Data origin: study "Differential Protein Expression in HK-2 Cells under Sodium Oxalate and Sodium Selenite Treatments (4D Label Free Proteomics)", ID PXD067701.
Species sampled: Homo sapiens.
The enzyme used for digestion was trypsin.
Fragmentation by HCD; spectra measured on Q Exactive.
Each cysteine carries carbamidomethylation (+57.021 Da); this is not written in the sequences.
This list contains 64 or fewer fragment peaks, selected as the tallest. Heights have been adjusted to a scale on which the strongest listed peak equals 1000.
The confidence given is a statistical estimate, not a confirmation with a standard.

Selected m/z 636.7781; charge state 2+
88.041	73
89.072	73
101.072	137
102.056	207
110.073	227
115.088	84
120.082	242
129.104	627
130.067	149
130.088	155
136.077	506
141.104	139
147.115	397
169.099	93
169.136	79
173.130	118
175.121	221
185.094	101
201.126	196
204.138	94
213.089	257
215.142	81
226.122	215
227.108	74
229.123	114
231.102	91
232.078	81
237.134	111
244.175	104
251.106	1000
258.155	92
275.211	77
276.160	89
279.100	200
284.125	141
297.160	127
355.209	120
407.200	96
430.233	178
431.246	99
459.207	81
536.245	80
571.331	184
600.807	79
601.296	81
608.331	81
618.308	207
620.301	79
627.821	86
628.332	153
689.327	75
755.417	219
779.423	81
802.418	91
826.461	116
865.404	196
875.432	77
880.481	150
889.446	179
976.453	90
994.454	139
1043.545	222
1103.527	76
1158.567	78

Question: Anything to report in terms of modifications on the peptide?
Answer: No reportable modification.

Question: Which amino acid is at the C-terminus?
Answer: K (lysine).

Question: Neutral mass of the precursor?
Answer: Neutral mass = 2 × (m/z − 1.00728) = 1271.542 Da.

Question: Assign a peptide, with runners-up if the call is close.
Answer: DYETEVEMEK, probability 0.99

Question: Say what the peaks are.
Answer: 88.04 [a1], 102.06 [imm. E], 129.10 [y1-H2O], 130.09 [y1-NH3], 136.08 [imm. Y], 147.12 [y1], 251.11 [a2], 276.16 [y2], 279.10 [b2], 407.20 [y3], 536.25 [y4], 865.40 [y7], 976.45 [y8-H2O], 994.45 [y8]

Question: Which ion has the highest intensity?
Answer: That peak, m/z 251.106, is a2: the first 2 residues (DY), charge 1+, minus CO.

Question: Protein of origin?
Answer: Nuclear pore complex protein Nup160 (NUP160, Q12769), residues 680 to 689.